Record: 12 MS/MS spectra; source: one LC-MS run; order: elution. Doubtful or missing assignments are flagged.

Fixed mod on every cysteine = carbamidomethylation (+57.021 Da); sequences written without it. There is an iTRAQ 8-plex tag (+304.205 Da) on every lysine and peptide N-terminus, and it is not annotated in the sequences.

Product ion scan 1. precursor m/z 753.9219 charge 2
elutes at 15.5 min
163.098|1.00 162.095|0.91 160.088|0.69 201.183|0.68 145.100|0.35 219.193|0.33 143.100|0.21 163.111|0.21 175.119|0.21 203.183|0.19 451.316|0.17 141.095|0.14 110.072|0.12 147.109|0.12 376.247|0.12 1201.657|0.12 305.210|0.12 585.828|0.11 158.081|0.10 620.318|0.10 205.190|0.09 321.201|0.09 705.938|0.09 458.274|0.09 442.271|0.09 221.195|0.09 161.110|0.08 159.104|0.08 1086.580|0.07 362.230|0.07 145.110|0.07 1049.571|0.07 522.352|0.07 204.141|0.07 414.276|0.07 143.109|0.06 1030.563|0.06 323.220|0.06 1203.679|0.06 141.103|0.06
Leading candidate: AEDGHAVAK as its M+1 isotope
P(correct): 0.30
Peak identities: 110.07 [imm H]; 305.21 [intact tag]; 376.25 [b1]; 451.32 [y1]; 522.35 [y2]; 620.32 [b3]

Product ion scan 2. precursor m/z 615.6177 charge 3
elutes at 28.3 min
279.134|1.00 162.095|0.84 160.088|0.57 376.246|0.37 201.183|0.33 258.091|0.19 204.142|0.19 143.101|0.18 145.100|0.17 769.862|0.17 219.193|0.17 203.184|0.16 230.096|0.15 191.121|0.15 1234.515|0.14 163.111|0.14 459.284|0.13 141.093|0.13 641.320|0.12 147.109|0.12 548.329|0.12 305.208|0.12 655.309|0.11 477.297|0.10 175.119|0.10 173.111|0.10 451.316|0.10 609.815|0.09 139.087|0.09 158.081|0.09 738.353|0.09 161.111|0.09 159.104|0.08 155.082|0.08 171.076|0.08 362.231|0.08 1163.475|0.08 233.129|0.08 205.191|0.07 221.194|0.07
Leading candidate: ATATSCRPCPCPY
P(correct): 0.65
Peak identities: 279.13 [y2]; 305.21 [intact tag]; 376.25 [b1]; 459.28 [b2-H2O]; 477.30 [b2]; 548.33 [b3]; 655.31 [b9^2+]

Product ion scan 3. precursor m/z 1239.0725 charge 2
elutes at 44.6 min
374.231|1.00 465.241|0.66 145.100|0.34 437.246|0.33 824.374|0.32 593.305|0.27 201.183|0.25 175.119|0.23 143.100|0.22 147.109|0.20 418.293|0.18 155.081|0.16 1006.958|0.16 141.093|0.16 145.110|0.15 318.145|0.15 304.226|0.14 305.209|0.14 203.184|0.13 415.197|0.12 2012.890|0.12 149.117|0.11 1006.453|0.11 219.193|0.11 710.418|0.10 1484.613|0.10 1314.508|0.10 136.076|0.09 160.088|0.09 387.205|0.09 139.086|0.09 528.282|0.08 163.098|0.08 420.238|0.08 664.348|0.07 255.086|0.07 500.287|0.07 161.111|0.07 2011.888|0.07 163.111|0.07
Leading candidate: CPPGYIGLSCQDCAPGYTR as its M+1 isotope
P(correct): 0.90
Monoisotopic mass: 2475.1288 Da
Explained intensity: 42%
Protein's organism: Homo sapiens
Peak identities: 136.08 [imm Y]; 175.12 [y1]; 318.15 [internal-PGY]; 415.20 [internal-PPGY]; 437.25 [a1]; 465.24 [b1]; 528.28 [internal-PPGYI]; 593.31 [y5]; 664.35 [y6]; 824.37 [y7]; 1006.45 [y18^2+]; 1006.96 [y18^2+ isotope]; 1314.51 [y11]; 1484.61 [y13]; 2011.89 [y18]; 2012.89 [y18 isotope]

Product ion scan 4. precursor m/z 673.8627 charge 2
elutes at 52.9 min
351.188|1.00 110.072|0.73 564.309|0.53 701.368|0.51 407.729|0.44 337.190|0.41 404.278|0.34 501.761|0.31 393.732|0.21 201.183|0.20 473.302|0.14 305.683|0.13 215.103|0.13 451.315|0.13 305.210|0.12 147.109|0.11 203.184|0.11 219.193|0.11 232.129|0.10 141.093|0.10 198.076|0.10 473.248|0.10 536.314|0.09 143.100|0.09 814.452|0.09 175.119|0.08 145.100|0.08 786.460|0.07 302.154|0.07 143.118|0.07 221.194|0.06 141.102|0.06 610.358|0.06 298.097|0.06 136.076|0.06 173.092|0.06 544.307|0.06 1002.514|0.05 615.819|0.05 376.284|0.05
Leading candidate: VCHLMGINV
P(correct): 0.99
Monoisotopic mass: 1345.7153 Da
Explained intensity: 52%
Protein's organism: Homo sapiens
Peptide ends: one end was not made by the enzyme
Peak identities: 110.07 [imm H]; 215.10 [y2-NH3]; 232.13 [y2]; 298.10 [internal-CH]; 302.15 [internal-LMG]; 305.21 [intact tag]; 376.28 [a1]; 404.28 [b1]; 407.73 [b4^2+]; 473.25 [b5^2+]; 501.76 [b6^2+]; 536.31 [a2]; 564.31 [b2]; 701.37 [b3]; 786.46 [a4]; 814.45 [b4]; 1002.51 [b6]

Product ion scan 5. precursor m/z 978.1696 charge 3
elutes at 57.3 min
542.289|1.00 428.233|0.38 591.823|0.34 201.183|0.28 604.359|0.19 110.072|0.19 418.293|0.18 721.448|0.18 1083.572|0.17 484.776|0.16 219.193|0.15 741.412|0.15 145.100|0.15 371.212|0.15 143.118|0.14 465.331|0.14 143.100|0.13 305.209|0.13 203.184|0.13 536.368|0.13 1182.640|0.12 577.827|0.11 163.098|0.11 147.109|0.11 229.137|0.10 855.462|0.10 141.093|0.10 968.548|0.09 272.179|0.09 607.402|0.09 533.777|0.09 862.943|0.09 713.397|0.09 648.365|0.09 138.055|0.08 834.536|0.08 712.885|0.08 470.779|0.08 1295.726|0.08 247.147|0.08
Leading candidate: unidentified

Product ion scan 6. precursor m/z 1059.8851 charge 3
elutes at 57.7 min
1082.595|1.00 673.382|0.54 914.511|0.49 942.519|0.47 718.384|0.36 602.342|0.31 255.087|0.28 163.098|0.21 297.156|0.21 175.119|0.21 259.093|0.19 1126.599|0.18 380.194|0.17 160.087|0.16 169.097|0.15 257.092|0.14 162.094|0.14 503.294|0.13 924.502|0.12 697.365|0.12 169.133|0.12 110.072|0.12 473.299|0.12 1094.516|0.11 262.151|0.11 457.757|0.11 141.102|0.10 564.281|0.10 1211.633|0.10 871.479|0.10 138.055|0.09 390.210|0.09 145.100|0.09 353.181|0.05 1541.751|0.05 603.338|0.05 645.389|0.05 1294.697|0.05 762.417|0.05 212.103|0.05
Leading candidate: PAEAPTAPSPAQTLENSEPAPVSQLQSR
P(correct): 0.99
Monoisotopic mass: 3176.6256 Da
Explained intensity: 70%
Protein's organism: Homo sapiens
Peak identities: 141.10 [internal-AP-CO]; 169.10 [internal-AP]; 175.12 [y1]; 262.15 [y2]; 297.16 [internal-PAQ]; 353.18 [internal-APSP]; 390.21 [y3]; 457.76 [y8^2+]; 473.30 [b2]; 503.29 [y4]; 602.34 [b3]; 645.39 [a4]; 673.38 [b4]; 718.38 [y6]; 871.48 [b6]; 914.51 [y8]; 924.50 [b7-H2O]; 942.52 [b7]; 1082.60 [y10]; 1126.60 [b9]; 1211.63 [y11]; 1294.70 [b11]; 1541.75 [y14]

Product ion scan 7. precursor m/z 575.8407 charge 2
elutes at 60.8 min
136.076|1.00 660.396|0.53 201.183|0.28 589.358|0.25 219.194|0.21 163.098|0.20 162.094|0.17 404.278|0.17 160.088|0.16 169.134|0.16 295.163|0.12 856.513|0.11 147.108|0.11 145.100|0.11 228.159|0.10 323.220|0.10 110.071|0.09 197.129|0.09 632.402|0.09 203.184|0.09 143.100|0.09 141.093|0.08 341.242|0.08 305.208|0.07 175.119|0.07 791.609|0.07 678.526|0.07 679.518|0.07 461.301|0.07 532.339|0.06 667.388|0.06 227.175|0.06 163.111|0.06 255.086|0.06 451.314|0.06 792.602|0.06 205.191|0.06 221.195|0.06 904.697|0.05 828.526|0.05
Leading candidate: VGAGAPVYL
P(correct): 0.99
Monoisotopic mass: 1149.6701 Da
Explained intensity: 50%
Peptide ends: one end was not made by the enzyme
Peak identities: 136.08 [imm Y]; 169.13 [internal-PV-CO]; 197.13 [internal-PV]; 295.16 [y2]; 404.28 [b1]; 461.30 [b2]; 532.34 [b3]; 589.36 [b4]; 632.40 [a5]; 660.40 [b5]; 828.53 [a7]; 856.51 [b7]

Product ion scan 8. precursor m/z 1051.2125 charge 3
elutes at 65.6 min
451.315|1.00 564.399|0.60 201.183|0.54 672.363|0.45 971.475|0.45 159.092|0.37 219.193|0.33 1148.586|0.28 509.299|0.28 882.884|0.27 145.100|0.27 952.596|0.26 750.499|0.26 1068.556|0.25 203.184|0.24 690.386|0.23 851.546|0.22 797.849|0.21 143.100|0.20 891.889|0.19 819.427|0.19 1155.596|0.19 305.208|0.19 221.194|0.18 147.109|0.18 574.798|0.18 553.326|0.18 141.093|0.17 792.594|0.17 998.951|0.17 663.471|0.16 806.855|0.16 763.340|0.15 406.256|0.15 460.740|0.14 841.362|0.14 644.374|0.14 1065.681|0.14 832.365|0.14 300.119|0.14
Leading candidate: TFHETLDCCGSSTLTALTTSVLK as its M+1 isotope
P(correct): 0.99
Monoisotopic mass: 3149.6198 Da
Explained intensity: 49%
Protein's organism: Homo sapiens
Peak identities: 406.26 [b1]; 451.32 [y1]; 460.74 [b5^2+]; 553.33 [b2]; 564.40 [y2]; 574.80 [b7^2+]; 663.47 [y3]; 690.39 [b3]; 750.50 [y4]; 763.34 [b10^2+]; 797.85 [b11-H2O^2+]; 806.86 [b11^2+]; 819.43 [b4]; 841.36 [b12-H2O^2+]; 851.55 [y5]; 891.89 [b13-H2O^2+]; 952.60 [y6]; 998.95 [b15-H2O^2+]; 1065.68 [y7]; 1148.59 [b7]

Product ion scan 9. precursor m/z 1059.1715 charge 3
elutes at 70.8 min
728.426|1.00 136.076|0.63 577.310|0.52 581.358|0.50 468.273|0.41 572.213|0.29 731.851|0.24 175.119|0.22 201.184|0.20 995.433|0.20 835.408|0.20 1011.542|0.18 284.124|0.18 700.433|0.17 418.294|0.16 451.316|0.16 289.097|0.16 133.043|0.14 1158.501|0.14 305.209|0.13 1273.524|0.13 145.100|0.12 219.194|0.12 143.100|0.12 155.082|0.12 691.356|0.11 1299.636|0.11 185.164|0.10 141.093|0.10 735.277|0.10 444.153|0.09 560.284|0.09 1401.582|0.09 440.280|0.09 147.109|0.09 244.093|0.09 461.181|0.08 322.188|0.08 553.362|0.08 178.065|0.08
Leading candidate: YLFPGECQYVLVQDYCGSNPGTFR as its M+1 isotope
P(correct): 0.99
Monoisotopic mass: 3173.4893 Da
Explained intensity: 78%
Protein's organism: Homo sapiens
Peak identities: 133.04 [imm C(cam)]; 136.08 [imm Y]; 155.08 [internal-PG]; 175.12 [y1]; 244.09 [internal-QD]; 284.12 [internal-PGE]; 289.10 [internal-CQ]; 322.19 [y2]; 440.28 [a1]; 444.15 [internal-PGEC]; 468.27 [b1]; 553.36 [a2]; 560.28 [y5-NH3]; 572.21 [internal-PGECQ]; 577.31 [y5]; 581.36 [b2]; 691.36 [y6]; 700.43 [a3]; 728.43 [b3]; 735.28 [internal-PGECQY]; 835.41 [y8]; 995.43 [y9]; 1011.54 [b6]; 1158.50 [y10]; 1273.52 [y11]; 1299.64 [b8]; 1401.58 [y12]

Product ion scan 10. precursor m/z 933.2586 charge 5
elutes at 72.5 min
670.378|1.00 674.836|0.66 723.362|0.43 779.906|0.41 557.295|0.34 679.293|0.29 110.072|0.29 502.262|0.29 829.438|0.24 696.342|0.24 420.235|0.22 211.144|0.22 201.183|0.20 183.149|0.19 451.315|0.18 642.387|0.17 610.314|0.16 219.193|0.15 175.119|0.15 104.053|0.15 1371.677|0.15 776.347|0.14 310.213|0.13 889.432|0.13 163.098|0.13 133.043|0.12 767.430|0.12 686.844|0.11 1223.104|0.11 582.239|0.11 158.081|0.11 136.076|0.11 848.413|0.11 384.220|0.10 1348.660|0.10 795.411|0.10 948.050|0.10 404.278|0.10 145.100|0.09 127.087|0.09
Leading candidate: DHLPPPEEEPLVLMCGPPPMIQYACLPNLDHVGHPTER as its M+2 isotope
P(correct): 0.85
Monoisotopic mass: 4659.2689 Da
Explained intensity: 80%
Protein's organism: Homo sapiens
Peak identities: 104.05 [imm M]; 110.07 [imm H]; 133.04 [imm C(cam)]; 136.08 [imm Y]; 175.12 [y1]; 183.15 [internal-LP-CO]; 211.14 [internal-LP]; 310.21 [internal-PLV]; 384.22 [b4^2+]; 420.24 [b1]; 502.26 [y4]; 557.30 [b2]; 582.24 [internal-PPEEE]; 610.31 [b8^2+]; 642.39 [a3]; 670.38 [b3]; 674.84 [b9^2+]; 679.29 [internal-PPPEEE]; 696.34 [y6]; 723.36 [b10^2+]; 767.43 [b4]; 779.91 [b11^2+]; 795.41 [y7]; 829.44 [b12^2+]; 1223.10 [y21^2+]; 1348.66 [b9]; 1371.68 [y12]

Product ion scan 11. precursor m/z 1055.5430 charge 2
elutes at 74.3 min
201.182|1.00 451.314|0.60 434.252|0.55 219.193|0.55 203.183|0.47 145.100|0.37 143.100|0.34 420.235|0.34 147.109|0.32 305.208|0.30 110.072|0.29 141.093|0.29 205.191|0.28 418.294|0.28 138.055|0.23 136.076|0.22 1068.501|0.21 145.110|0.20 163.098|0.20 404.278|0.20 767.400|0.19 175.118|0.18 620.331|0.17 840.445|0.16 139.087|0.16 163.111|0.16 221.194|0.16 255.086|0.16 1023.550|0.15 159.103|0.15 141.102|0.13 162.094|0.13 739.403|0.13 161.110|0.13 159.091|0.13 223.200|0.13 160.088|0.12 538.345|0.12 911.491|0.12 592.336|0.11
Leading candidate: EWFWDLATGTM(+15.99)K as its M+1 isotope
P(correct): 0.50
Peak identities: 159.09 [imm W]; 305.21 [intact tag]; 434.25 [b1]; 451.31 [y1]; 592.34 [a2]; 620.33 [b2]; 739.40 [a3]; 767.40 [b3]; 840.45 [y5-NH3]; 1068.50 [b5]

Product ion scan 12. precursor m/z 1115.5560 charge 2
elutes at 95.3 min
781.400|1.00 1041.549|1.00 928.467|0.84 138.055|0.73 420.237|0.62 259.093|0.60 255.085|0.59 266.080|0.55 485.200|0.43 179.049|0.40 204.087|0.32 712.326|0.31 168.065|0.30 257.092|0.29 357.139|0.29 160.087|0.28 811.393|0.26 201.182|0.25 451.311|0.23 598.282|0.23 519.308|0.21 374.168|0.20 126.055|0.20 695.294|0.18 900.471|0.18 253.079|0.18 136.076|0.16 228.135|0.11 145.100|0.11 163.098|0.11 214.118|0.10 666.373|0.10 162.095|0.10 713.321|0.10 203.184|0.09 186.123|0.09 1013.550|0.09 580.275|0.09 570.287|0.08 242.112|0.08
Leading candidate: DVFDFIPGSDQLNVISC
P(correct): 0.99
Monoisotopic mass: 2229.0930 Da
Explained intensity: 50%
Protein's organism: Homo sapiens
Peptide ends: one end was not made by the enzyme
Peak identities: 179.05 [y1]; 242.11 [internal-PGS]; 266.08 [y2]; 357.14 [internal-PGSD]; 420.24 [b1]; 485.20 [internal-PGSDQ]; 519.31 [b2]; 598.28 [internal-PGSDQL]; 666.37 [b3]; 781.40 [b4]; 900.47 [a5]; 928.47 [b5]; 1013.55 [a6]; 1041.55 [b6]

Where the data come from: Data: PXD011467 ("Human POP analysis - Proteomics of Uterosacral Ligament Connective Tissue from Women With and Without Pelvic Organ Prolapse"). Biological source: Homo sapiens. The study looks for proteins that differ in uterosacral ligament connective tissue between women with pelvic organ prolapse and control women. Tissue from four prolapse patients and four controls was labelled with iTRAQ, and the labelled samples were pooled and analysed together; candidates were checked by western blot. Experimental condition: material: uterosacral ligament connective tissue. Proteolysis: trypsin. Instrument used: Q Exactive.